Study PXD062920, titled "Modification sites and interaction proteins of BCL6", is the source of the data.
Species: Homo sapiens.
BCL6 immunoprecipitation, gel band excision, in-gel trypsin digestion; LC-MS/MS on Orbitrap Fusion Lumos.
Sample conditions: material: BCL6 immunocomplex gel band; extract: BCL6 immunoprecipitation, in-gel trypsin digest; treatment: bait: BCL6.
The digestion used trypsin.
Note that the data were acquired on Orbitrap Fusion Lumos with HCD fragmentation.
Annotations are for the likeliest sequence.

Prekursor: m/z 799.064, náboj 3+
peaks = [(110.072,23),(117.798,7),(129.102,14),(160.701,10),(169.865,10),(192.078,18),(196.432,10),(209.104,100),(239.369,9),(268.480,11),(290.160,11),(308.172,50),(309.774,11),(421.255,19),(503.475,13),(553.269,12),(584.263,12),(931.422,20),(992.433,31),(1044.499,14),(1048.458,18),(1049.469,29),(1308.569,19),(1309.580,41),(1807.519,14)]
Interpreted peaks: nothing assigned
Top hit: no confident match